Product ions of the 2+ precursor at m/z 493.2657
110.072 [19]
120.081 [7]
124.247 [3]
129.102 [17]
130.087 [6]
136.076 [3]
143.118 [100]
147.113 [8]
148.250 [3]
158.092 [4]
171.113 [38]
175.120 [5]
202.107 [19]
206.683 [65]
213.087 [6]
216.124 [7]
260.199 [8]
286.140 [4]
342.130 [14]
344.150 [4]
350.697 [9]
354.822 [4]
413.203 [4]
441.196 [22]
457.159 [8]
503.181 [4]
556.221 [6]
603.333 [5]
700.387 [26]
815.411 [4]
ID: GLDPDEVLK [99%]
Modifications: none | Theoretical neutral mass: 984.5128 Da | Share of listed intensity explained: 64% | Bond coverage: 5 of 8 | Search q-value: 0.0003 | Organism: Pyrococcus furiosus | Stretches of unproven order: G1-L2, D5-V7
Matched peaks:
129.102  y1-H2O
130.087  y1-NH3
143.118  a2
147.113  y1
171.113  b2
213.087  internal DP
260.199  y2
286.140  b3
342.130  internal PDE
350.697  y6^2+
441.196  internal LDPD
457.159  internal DPDE
603.333  y5
700.387  y6
815.411  y7

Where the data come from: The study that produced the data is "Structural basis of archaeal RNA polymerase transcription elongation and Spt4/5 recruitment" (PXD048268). Species of origin: Pyrococcus furiosus. His-tag pulldown on MagneHis beads from lysed cells, acetone precipitation, SDS-PAGE with 23 gel slices, in-gel trypsin digestion, C18 nanoLC, Q Exactive HF DDA Top30; Mascot-merged results per lane. Recorded for this sample: strain: HisOnly; material: His-tag affinity eluate from cell lysate; genotype: plasmid expressing 6xHis-tag only; treatment: pulldown bait: His-tag only (control); time: 12 hours growth; medium: half-strength SME with yeast extract, peptone, pyruvate; setting: 95 °C, anaerobic. Cleaved with trypsin. Acquisition instrument: Q Exactive HF.